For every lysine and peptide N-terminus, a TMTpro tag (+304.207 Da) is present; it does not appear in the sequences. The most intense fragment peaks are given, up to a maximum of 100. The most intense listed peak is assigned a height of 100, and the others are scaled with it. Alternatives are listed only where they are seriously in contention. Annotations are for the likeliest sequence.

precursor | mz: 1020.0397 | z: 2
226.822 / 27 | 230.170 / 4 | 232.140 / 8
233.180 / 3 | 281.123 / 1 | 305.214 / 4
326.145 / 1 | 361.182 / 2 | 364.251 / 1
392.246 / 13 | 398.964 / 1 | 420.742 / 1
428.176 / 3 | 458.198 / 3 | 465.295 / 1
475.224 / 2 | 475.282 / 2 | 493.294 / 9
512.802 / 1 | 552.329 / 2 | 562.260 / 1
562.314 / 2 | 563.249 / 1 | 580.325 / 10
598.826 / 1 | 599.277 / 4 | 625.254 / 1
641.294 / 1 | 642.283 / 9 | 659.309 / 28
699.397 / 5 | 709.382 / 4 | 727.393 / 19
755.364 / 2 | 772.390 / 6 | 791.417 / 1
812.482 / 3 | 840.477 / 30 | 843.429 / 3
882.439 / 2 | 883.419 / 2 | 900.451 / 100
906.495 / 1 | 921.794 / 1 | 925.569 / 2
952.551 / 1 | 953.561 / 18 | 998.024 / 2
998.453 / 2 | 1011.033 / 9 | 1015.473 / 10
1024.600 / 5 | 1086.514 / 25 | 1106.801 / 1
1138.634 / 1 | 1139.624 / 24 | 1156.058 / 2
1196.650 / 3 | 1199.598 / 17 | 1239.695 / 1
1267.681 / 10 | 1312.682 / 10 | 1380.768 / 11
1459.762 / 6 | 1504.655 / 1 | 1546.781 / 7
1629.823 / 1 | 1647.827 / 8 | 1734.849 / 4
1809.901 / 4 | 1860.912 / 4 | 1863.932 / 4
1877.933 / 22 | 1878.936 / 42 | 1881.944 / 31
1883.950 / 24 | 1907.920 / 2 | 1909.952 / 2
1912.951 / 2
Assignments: 232.140 -> y2 +GR | 361.182 -> y3 +E | 475.224 -> y4 +N | 562.260 -> y5 +S | 659.309 -> y6 +P | 772.390 -> y7 +L | 843.429 -> y8 +A | 900.451 -> y9 +G | 1015.473 -> y10 +D | 1086.514 -> y11 +A | 1199.598 -> y12 +I | 1312.682 -> y13 +L | 1459.762 -> y14 +F | 1546.781 -> y15 +S | 1647.827 -> y16 +T | 392.246 -> b1 +S | 493.294 -> b2 +T | 580.325 -> b3 +S | 727.393 -> b4 +F | 840.477 -> b5 +L | 953.561 -> b6 +I | 1024.600 -> b7 +A | 1139.624 -> b8 +D | 1196.650 -> b9 +G | 1267.681 -> b10 +A | 1380.768 -> b11 +L | 458.198 -> y4-NH3 | 641.294 -> y6-H2O | 642.283 -> y6-NH3 | 755.364 -> y7-NH3 | 882.439 -> y9-H2O | 883.419 -> y9-NH3 | 998.453 -> y10-NH3 | 1629.823 -> y16-H2O | 475.282 -> b2-H2O | 562.314 -> b3-H2O | 709.382 -> b4-H2O | 364.251 -> a1 | 465.295 -> a2 | 552.329 -> a3 | 699.397 -> a4 | 812.482 -> a5 | 925.569 -> a6 | 1239.695 -> a10 | 1011.033 -> precursor-H2O^2 | 428.176 -> int PSNE | 305.214 -> cleaved tag
Ranking:
  STSFLIADGALPSNEGR (prob. 0.99)
Formula: C82[13C]7H144N22[15N]2O30
Mass error: -0.4 ppm
Share of listed intensity explained: 69%
Bond coverage: 15 of 16
Taxon: Bdellovibrio bacteriovorus
Measured neutral mass: 2038.065 Da
Order not shown by the fragments: G16-R17

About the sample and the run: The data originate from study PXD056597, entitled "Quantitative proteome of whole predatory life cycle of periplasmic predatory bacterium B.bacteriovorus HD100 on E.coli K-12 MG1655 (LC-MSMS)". Organism(s): Bdellovibrio bacteriovorus HD100. The sample: strain: HD100 and K-12 MG1655; material: cell pellet; genotype: wild type; medium: Ca/HEPES buffer. Protein digestion was performed with trypsin. For these measurements the instrument was Orbitrap Fusion Lumos.